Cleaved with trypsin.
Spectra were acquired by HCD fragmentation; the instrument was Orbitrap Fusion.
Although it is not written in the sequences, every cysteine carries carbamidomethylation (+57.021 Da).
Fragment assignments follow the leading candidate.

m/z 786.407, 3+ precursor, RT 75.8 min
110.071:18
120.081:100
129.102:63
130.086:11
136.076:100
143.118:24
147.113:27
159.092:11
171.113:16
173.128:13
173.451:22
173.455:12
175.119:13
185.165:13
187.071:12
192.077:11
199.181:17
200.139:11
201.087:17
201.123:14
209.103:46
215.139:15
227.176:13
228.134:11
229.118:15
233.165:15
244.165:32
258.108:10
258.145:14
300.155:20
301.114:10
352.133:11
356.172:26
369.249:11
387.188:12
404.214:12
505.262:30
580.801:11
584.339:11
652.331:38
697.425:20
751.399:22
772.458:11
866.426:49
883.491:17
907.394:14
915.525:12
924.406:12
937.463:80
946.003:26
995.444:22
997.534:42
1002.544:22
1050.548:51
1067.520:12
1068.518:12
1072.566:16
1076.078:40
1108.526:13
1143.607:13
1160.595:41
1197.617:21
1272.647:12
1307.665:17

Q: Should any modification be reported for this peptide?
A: No modification to report.

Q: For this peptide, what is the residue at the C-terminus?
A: That is lysine (K).

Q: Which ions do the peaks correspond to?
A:
imm. F: 120.081
y1-H2O: 129.102
y1-NH3: 130.086
imm. Y: 136.076
int LG-CO: 143.118
y1: 147.113
int LG: 171.113
int GE: 187.071
int IN-CO: 200.139
int EV-CO: 201.123
int IN: 228.134
int EV: 229.118
int QE: 258.108
y2-H2O: 258.145
int LGE: 300.155
int GEN: 301.114
y3-NH3: 387.188
y3: 404.214
y4: 505.262
b10^2: 580.801
b5: 584.339
y5: 652.331
b6: 697.425
y6: 751.399
y7: 866.426
b8: 883.491
y8: 937.463
b9: 997.534
y9: 1050.548
b10: 1160.595
y10: 1197.617
b11: 1307.665

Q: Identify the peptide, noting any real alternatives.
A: KINEVLGENYFLADVFTQEK - near certain, 99%
Apparently also in the isolation window: MGYLLALDDFGSDR (2+, m/z 786.87): y1 175.119, b3 352.133, y8 924.406, y9 995.444, y10 1108.526